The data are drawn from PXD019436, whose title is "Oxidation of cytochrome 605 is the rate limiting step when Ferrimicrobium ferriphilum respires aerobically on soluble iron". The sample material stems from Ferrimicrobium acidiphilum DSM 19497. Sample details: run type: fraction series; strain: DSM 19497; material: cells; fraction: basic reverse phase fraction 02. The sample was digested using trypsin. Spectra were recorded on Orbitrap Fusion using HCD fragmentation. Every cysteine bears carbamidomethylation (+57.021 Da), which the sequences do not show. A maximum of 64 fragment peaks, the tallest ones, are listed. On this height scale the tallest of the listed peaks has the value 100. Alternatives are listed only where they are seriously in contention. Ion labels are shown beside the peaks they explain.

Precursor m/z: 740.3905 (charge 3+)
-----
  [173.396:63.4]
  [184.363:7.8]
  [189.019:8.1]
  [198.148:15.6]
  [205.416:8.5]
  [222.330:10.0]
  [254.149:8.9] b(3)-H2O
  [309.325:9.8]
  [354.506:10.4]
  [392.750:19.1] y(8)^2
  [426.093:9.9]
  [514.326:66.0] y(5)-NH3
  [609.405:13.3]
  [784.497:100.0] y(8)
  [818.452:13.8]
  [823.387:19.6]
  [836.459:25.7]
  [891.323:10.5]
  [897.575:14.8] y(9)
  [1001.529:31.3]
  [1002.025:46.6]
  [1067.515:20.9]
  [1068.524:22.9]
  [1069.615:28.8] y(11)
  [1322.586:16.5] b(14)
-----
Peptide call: VATVFGTDSGSQGDLPGVLASLK (prob. 60%); else other (prob. 40%)
Measured neutral mass: 2218.150 Da